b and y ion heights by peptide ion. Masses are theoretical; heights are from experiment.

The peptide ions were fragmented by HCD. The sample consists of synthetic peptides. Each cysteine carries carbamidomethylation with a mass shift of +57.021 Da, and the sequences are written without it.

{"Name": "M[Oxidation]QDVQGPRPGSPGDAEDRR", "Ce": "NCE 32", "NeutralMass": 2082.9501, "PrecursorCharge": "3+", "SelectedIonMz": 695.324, "ions": [[166.114,100,"y(2)(2+)"],[175.119,50,"y(1)"],[223.627,30,"y(3)(2+)"],[276.101,27,"b(2)"],[323.667,97,"y(5)(2+)"],[331.220,27,"y(2)"],[391.128,27,"b(3)"],[458.218,27,"y(8)(2+)"],[490.197,10,"b(4)"],[578.771,13,"y(11)(2+)"],[646.327,33,"y(5)"],[662.309,30,"b(13)(2+)"],[733.858,43,"y(14)(2+)"],[797.888,27,"y(15)(2+)"],[847.422,30,"y(16)(2+)"],[904.935,57,"y(17)(2+)"],[968.965,13,"y(18)(2+)"]]}

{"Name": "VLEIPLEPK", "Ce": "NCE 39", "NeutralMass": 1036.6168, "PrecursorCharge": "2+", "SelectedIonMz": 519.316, "ions": [[147.113,11,"y(1)"],[213.160,69,"b(2)"],[244.166,100,"y(2)"],[292.176,7,"y(5)(2+)"],[342.202,23,"b(3)"],[373.208,9,"y(3)"],[486.292,5,"y(4)"],[583.345,85,"y(5)"],[696.429,17,"y(6)"],[825.472,17,"y(7)"],[938.556,5,"y(8)"]]}

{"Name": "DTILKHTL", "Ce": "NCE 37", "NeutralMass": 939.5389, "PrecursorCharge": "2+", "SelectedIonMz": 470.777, "ions": [[132.102,15,"y(1)"],[217.082,56,"b(2)"],[233.150,26,"y(2)"],[306.197,7,"y(5)(2+)"],[330.166,13,"b(3)"],[354.706,3,"b(6)(2+)"],[362.739,6,"y(6)(2+)"],[370.208,100,"y(3)"],[405.229,3,"b(7)(2+)"],[413.263,1,"y(7)(2+)"],[443.250,3,"b(4)"],[498.303,38,"y(4)"],[611.388,37,"y(5)"],[724.472,7,"y(6)"]]}

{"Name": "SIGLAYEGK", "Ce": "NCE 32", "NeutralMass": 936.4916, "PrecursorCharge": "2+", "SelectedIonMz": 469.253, "ions": [[147.113,3,"y(1)"],[201.123,28,"b(2)"],[204.134,24,"y(2)"],[258.145,16,"b(3)"],[333.177,18,"y(3)"],[496.240,23,"y(4)"],[567.277,29,"y(5)"],[680.361,7,"y(6)"],[737.383,100,"y(7)"]]}

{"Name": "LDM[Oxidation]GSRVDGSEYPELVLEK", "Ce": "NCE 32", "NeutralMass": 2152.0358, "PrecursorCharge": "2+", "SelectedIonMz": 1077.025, "ions": [[147.113,39,"y(1)"],[229.118,3,"b(2)"],[276.155,45,"y(2)"],[376.154,3,"b(3)"],[389.239,86,"y(3)"],[488.308,39,"y(4)"],[582.253,17,"b(11)(2+)"],[601.392,19,"y(5)"],[663.785,28,"b(12)(2+)"],[676.308,3,"b(6)"],[712.312,14,"b(13)(2+)"],[775.377,4,"b(7)"],[776.833,46,"b(14)(2+)"],[827.487,36,"y(7)"],[833.375,18,"b(15)(2+)"],[882.909,5,"b(16)(2+)"],[889.452,3,"y(16)(2+)"],[890.404,26,"b(8)"],[947.425,4,"b(9)"],[962.970,13,"y(17)(2+)"],[990.551,7,"y(8)"],[1034.457,14,"b(10)"],[1119.593,3,"y(9)"],[1163.500,52,"b(11)"],[1326.563,100,"b(12)"],[1477.742,2,"y(13)"],[1552.658,28,"b(14)"],[1665.742,14,"b(15)"],[1764.811,12,"b(16)"],[1877.895,4,"b(17)"]]}

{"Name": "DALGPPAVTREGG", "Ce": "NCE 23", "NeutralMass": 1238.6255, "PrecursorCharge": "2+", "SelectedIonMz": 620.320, "ions": [[187.071,10,"b(2)"],[300.155,13,"b(3)"],[357.177,16,"b(4)"],[393.709,2,"y(8)(2+)"],[418.204,3,"y(4)"],[442.235,100,"y(9)(2+)"],[454.230,3,"b(5)"],[470.746,31,"y(10)(2+)"],[519.252,8,"y(5)"],[527.288,20,"y(11)(2+)"],[582.804,1,"b(12)(2+)"],[618.321,5,"y(6)"],[622.320,2,"b(7)"],[689.358,2,"y(7)"],[721.388,2,"b(8)"],[786.410,14,"y(8)"],[883.463,21,"y(9)"],[940.485,25,"y(10)"],[1053.569,1,"y(11)"]]}

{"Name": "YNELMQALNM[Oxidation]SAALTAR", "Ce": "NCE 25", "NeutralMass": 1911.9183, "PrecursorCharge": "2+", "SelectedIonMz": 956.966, "ions": [[175.119,15,"y(1)"],[246.156,22,"y(2)"],[278.114,26,"b(2)"],[347.204,49,"y(3)"],[407.156,68,"b(3)"],[460.288,22,"y(4)"],[520.240,48,"b(4)"],[531.325,35,"y(5)"],[602.362,15,"y(6)"],[651.281,25,"b(5)"],[689.394,28,"y(7)"],[697.350,6,"y(13)(2+)"],[779.339,18,"b(6)"],[836.429,26,"y(8)"],[850.376,25,"b(7)"],[950.472,85,"y(9)"],[963.460,14,"b(8)"],[1063.556,75,"y(10)"],[1134.594,100,"y(11)"],[1224.539,8,"b(10)"],[1262.652,91,"y(12)"],[1393.693,62,"y(13)"],[1506.777,12,"y(14)"]]}

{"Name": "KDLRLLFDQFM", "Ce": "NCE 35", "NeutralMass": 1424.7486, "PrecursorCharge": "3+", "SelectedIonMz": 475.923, "ions": [[150.058,100,"y(1)"],[244.129,3,"b(2)"],[297.127,15,"y(2)"],[370.245,5,"b(6)(2+)"],[443.779,8,"b(7)(2+)"],[501.293,33,"b(8)(2+)"],[513.314,2,"b(4)"],[565.322,25,"b(9)(2+)"],[626.398,1,"b(5)"],[638.856,3,"b(10)(2+)"],[739.482,4,"b(6)"],[886.551,5,"b(7)"],[1001.578,9,"b(8)"],[1129.636,3,"b(9)"]]}

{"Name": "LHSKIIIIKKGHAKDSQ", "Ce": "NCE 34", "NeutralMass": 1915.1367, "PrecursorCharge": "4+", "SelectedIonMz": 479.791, "ions": [[147.076,17,"y(1)"],[233.642,6,"b(4)(2+)"],[251.150,100,"b(2)"],[290.184,23,"b(5)(2+)"],[338.182,12,"b(3)"],[343.167,6,"y(6)(2+)"],[346.726,20,"b(6)(2+)"],[371.212,2,"y(10)(3+)"],[371.678,3,"y(7)(2+)"],[403.268,9,"b(7)(2+)"],[408.907,6,"y(11)(3+)"],[435.725,7,"y(8)(2+)"],[446.602,3,"y(12)(3+)"],[466.277,29,"b(4)"],[499.773,29,"y(9)(2+)"],[548.267,15,"y(5)"],[556.005,11,"y(15)(3+)"],[556.315,54,"y(10)(2+)"],[579.361,43,"b(5)"],[590.696,7,"b(16)(3+)"],[601.691,10,"y(16)(3+)"],[612.857,46,"y(11)(2+)"],[669.399,21,"y(12)(2+)"],[685.326,5,"y(6)"],[692.445,28,"b(6)"],[725.941,13,"y(13)(2+)"],[742.348,17,"y(7)"],[789.988,3,"y(14)(2+)"],[805.529,9,"b(7)"],[870.443,17,"y(8)"],[998.538,10,"y(9)"],[1111.622,4,"y(10)"]]}

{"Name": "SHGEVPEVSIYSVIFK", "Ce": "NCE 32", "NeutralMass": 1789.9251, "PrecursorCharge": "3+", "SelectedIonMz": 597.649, "ions": [[147.113,6,"y(1)"],[225.098,15,"b(2)"],[282.120,3,"b(3)"],[294.181,24,"y(2)"],[304.145,15,"b(6)(2+)"],[368.667,8,"b(7)(2+)"],[378.718,1,"y(6)(2+)"],[407.265,17,"y(3)"],[411.162,21,"b(4)"],[418.201,5,"b(8)(2+)"],[435.260,6,"y(7)(2+)"],[461.717,7,"b(9)(2+)"],[506.334,8,"y(4)"],[510.231,100,"b(5)"],[593.366,27,"y(5)"],[607.283,4,"b(6)"],[641.358,1,"y(11)(2+)"],[736.326,69,"b(7)"],[756.429,86,"y(6)"],[835.394,13,"b(8)"],[869.513,18,"y(7)"],[922.427,12,"b(9)"],[956.545,37,"y(8)"],[1035.510,2,"b(10)"],[1055.614,7,"y(9)"]]}

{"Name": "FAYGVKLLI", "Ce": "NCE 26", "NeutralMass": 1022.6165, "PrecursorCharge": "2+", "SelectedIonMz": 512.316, "ions": [[132.102,31,"y(1)"],[219.113,75,"b(2)"],[245.186,10,"y(2)"],[382.176,6,"b(3)"],[390.226,3,"b(7)(2+)"],[403.263,23,"y(7)(2+)"],[439.198,4,"b(4)"],[446.768,2,"b(8)(2+)"],[486.365,16,"y(4)"],[538.266,7,"b(5)"],[585.433,7,"y(5)"],[642.455,43,"y(6)"],[666.361,4,"b(6)"],[779.445,28,"b(7)"],[805.518,100,"y(7)"],[876.555,20,"y(8)"],[892.529,35,"b(8)"]]}

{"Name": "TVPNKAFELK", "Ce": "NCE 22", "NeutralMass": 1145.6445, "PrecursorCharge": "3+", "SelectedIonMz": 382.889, "ions": [[147.113,3,"y(1)"],[201.123,12,"b(2)"],[260.197,6,"y(2)"],[425.245,3,"y(7)(2+)"],[473.771,100,"y(8)(2+)"],[523.306,2,"y(9)(2+)"],[536.308,2,"y(4)"],[607.345,4,"y(5)"],[735.440,4,"y(6)"],[849.483,3,"y(7)"]]}

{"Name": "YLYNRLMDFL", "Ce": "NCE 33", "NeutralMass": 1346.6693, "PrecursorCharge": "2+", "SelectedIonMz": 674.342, "ions": [[132.102,30,"y(1)"],[277.155,23,"b(2)"],[279.170,18,"y(2)"],[710.362,16,"b(5)"],[823.446,8,"b(6)"],[908.466,19,"y(7)"],[954.487,10,"b(7)"],[1069.514,83,"b(8)"],[1071.529,100,"y(8)"],[1184.613,17,"y(9)"],[1216.582,8,"b(9)"]]}